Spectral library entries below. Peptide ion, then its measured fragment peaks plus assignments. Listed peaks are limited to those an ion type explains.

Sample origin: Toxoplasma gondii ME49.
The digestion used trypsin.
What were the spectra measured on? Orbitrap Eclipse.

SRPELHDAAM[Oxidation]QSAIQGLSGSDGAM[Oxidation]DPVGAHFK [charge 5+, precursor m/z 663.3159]
110.07 9 imm(H)
129.10 7 y1-H2O
186.09 5 QG internal
201.12 7 LS internal
242.15 14 IQ internal
244.14 7 b2
258.14 5 GLS internal
266.13 6 GAH internal
294.18 12 y2
299.17 10 IQG internal
375.51 10 b10^3
378.22 9 y7^2
418.21 18 b7^2
431.24 22 y3
447.21 12 b12^3
453.73 17 b8^2
470.24 8 b4
489.24 42 b9^2
502.28 7 y4
559.30 32 y5
562.76 48 b10^2
570.28 13 b16^3
570.61 17 b16^3 isotope
573.28 14 y11^2
583.32 10 b5
617.79 6 b11-H2O^2
626.79 34 b11^2
627.29 35 b11^2 isotope
630.78 6 y12^2
661.30 76 b12-H2O^2
670.31 48 b12^2
674.31 15 y13^2
696.82 81 b13-H2O^2
702.82 17 y14^2
703.32 17 y14^2 isotope
705.83 83 b13^2
714.34 9 y15-CH4SO^2
720.38 8 b6
746.34 46 y15^2
753.86 7 b14-NH3^2
755.42 100 y7
762.37 29 b14^2
799.39 8 y17-CH4SO^2
802.87 8 y16^2
826.40 10 b15^2
831.39 37 y17^2
835.40 15 b7
854.91 39 b16^2
870.45 27 y8
886.42 10 y18-H2O^2
886.90 23 y18-NH3^2
895.41 10 y18^2
906.45 12 b8
977.48 15 b9
1017.48 23 y9
1081.55 7 y11-CH4SO
1124.51 12 b10
1145.54 19 y11
Confidence: 99%

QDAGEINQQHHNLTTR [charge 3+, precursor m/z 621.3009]
110.07 16 imm(H)
175.12 22 y1
187.07 11 DA internal
226.08 9 b2-H2O
244.10 14 b2
287.14 7 a3
298.10 10 b3-NH3
355.13 11 b4-NH3
377.22 7 y3
439.74 8 y7^2
558.80 8 y9-H2O^2
559.29 9 y9-NH3^2
604.34 22 y5
615.31 100 p-H2O^3
624.82 34 y10^2
681.37 33 y11^2
741.41 34 y6
765.40 8 y13-H2O^2
774.40 29 y13^2
809.92 28 y14^2
867.43 14 y15^2
878.48 30 y7
966.43 11 b9-H2O
1006.53 10 y8
Confidence: 99%

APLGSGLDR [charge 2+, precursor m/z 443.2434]
86.10 18 imm(L/I)
141.10 27 a2
158.09 2 y1-NH3
169.10 31 b2
171.11 2 LG internal
175.12 17 y1
183.15 28 PL-CO internal
211.14 8 PL internal
264.17 1 b3-H2O
268.17 3 PLG internal
273.12 3 y2-NH3
282.18 2 b3
315.17 1 LGSG internal
339.20 2 b4
355.20 1 PLGS internal
398.72 3 y8-H2O^2
403.23 1 y3
407.72 29 y8^2
460.25 8 y4
547.28 11 y5
586.30 4 y6-H2O
587.28 2 y6-NH3
604.31 100 y6
699.38 3 y7-H2O
700.36 2 y7-NH3
717.39 80 y7
814.44 9 y8
Confidence: 99%

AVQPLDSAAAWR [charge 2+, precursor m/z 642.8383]
101.07 17 imm(Q)
143.12 23 a2
171.11 13 b2
175.12 10 y1
228.13 7 VQ internal
503.27 7 y4
548.78 31 y10-H2O^2
557.78 31 y10^2
661.35 17 y6
776.37 22 y7
889.46 12 y8
986.51 100 y9
Confidence: 99%

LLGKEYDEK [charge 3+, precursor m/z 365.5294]
84.08 36 imm(K-NH3)
86.10 100 imm(L/I)
101.11 3 imm(K)
102.05 2 imm(E)
129.10 64 y1-H2O
130.09 14 y1-NH3
147.11 21 y1
199.18 9 a2
258.14 16 y2-H2O
276.16 10 y2
297.15 4 GKE-H2O internal
315.17 2 GKE internal
391.18 5 y3
428.25 4 LGKE internal
536.23 2 y4-H2O
554.25 5 y4
665.27 4 y5-H2O
683.29 11 y5
868.41 7 y7
Confidence: 99%

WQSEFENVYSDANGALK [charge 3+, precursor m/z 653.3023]
120.08 13 imm(F)
129.10 4 y1-H2O
130.09 2 y1-NH3
136.08 61 imm(Y)
147.11 4 y1
159.09 15 imm(W)
203.07 2 SD internal
217.08 3 SE internal
223.11 5 YS-CO internal
226.08 5 EN-H2O internal
243.11 4 ANG internal
244.09 4 EN internal
251.10 3 YS internal
260.20 8 y2
277.12 7 EF internal
298.12 8 b2-NH3
314.15 2 ANGA internal
315.15 16 b2
331.23 2 y3
364.15 4 SEF internal
366.13 2 YSD internal
388.26 9 y4
391.16 7 FEN internal
402.18 3 b3
469.73 5 y9^2
485.27 2 y5-NH3
493.19 2 SEFE internal
502.30 8 y5
513.21 5 b4-H2O
514.20 3 b4-NH3
531.22 10 b4
573.34 25 y6
650.30 3 a5
660.28 5 b5-H2O
661.27 6 b5-NH3
678.29 11 b5
688.36 31 y7
757.38 3 y8-H2O
758.38 3 y8-NH3
775.40 100 y8
789.32 6 b6-H2O
790.31 3 b6-NH3
807.33 11 b6
893.38 3 a7
903.37 5 b7-H2O
904.35 14 b7-NH3
920.45 9 y9-H2O
921.38 21 b7
938.46 92 y9
1002.44 2 b8-H2O
1003.42 7 b8-NH3
1020.44 12 b8
1037.53 5 y10
1151.56 2 y11
Confidence: 99%